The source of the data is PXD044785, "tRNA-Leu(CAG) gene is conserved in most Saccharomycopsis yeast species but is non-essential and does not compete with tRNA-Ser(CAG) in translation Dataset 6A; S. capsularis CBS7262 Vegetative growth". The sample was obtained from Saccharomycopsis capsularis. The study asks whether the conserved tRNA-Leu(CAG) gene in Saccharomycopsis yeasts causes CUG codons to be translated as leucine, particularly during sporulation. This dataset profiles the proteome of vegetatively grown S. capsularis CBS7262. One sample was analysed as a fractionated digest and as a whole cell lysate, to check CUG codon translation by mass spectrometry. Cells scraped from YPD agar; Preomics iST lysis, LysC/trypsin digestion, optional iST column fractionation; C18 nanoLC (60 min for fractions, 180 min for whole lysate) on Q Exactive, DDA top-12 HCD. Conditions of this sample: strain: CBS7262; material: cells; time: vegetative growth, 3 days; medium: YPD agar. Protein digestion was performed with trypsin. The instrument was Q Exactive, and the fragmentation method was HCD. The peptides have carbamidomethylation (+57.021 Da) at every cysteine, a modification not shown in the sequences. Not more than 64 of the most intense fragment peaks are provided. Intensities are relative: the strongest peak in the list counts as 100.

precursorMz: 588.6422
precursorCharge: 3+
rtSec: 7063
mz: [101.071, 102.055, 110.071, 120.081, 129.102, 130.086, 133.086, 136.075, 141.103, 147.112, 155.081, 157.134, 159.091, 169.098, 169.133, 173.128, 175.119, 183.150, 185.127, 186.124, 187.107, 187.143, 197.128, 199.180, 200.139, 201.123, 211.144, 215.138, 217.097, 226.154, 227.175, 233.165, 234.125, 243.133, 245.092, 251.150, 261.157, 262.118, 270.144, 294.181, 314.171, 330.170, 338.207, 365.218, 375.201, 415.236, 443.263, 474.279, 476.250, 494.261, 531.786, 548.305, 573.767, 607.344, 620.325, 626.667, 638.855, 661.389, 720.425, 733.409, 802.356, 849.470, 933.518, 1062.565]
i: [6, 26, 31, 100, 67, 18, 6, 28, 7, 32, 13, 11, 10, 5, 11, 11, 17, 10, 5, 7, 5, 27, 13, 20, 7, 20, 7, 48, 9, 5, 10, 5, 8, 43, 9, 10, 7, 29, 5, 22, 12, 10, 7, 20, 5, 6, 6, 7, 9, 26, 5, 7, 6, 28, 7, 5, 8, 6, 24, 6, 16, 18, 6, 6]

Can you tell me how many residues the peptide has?
The peptide is 15 residues long.

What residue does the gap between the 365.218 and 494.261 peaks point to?
Gap 129.043: glutamate (E), residue mass 129.043.

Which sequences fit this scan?
LKDNDSELEIIEAFK - 99%

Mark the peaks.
{"imm. E": 102.06, "imm. F": 120.08, "y1-H2O": 129.10, "y1-NH3": 130.09, "y1": 147.11, "y2": 294.18, "internal IEA": 314.17, "y3": 365.22, "y4-H2O": 476.25, "y4": 494.26, "y5": 607.34, "y6": 720.43, "b7": 802.36, "y7": 849.47}

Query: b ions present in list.
b7.

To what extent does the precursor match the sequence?
Error in ppm: +3.3 (calculated m/z 588.6402).

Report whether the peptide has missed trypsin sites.
Missed after K2; count 1.

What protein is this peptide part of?
Calmodulin (DASC09_054460, A0AAV5QUC5, Saccharomycopsis crataegensis), residues 77 to 91.